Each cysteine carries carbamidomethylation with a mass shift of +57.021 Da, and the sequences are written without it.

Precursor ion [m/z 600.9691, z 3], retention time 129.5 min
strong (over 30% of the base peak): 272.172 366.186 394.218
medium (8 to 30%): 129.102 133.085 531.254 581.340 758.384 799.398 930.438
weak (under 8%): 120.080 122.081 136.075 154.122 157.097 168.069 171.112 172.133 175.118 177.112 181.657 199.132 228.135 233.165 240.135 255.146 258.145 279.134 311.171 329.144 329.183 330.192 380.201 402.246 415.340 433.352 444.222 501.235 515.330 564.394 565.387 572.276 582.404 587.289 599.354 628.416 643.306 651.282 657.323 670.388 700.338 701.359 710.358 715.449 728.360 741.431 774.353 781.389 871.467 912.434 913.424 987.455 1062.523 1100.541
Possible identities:
- GVTAQEAAAMIGVASGDPR [99%]
PTMs: none; Calculated mass: 1799.8836 Da; Matched intensity: 52%; Bond coverage: 13 of 18; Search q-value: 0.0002; Protein: Protein RecA (recA, P9WHJ3); Residues: 600-618; Taxon: Mycobacterium tuberculosis
What each peak is: 272.17 -> y2; 758.38 -> y8; 531.25 -> y5; 799.40 -> b9; 129.10 -> a2; 930.44 -> b10; 701.36 -> y7; 175.12 -> y1; 444.22 -> y4; 728.36 -> b8; 1100.54 -> b12; 781.39 -> b9-18; 871.47 -> y9; 311.17 -> b4-18; 258.15 -> b3; 912.43 -> b10-18; 240.14 -> b3-18; 255.15 -> y2-17; 157.10 -> b2; 329.18 -> b4; 228.14 -> int(GVA); 171.11 -> int(IG); 657.32 -> b7

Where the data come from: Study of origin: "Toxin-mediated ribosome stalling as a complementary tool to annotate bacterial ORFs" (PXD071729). Biological source: Mycobacterium tuberculosis H37Rv. enzyme=trypsin. Measurements were performed with Orbitrap Eclipse as the instrument.